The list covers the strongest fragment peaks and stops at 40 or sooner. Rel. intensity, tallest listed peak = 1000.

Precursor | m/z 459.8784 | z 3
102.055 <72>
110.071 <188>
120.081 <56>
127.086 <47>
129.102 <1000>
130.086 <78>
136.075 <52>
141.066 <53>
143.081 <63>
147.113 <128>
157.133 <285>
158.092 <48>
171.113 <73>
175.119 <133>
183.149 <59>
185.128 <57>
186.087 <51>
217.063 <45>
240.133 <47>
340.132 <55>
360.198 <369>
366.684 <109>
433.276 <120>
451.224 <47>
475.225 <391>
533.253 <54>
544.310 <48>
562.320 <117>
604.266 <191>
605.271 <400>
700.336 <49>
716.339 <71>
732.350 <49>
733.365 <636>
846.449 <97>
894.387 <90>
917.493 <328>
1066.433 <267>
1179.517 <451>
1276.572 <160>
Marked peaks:
175.12,y1
533.25,y4
1066.43,y9
1179.52,y10
1276.57,y11
158.09,y1-NH3
171.11,a2
110.07,imm H
Peptide: TPLGDTTHTC[Carbamidomethyl]PR, carrying a sodium ion in place of a proton (+21.982 Da) at an undetermined site (tentative, 40%); another sequence or form (tentative, 60%)
Measured neutral mass: 1376.613 Da

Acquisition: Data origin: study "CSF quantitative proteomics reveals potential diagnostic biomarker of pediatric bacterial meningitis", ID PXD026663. Organism(s): Homo sapiens. Label-free proteomics of cerebrospinal fluid from children with bacterial meningitis, viral meningitis and non-infected hospital controls. The aim is to find proteins that distinguish bacterial meningitis from the other groups as diagnostic biomarkers. Conditions of this sample: material: cerebrospinal fluid. Protease: trypsin. Instrument: Q Exactive. Note that fragments of known charge are reported as if singly charged.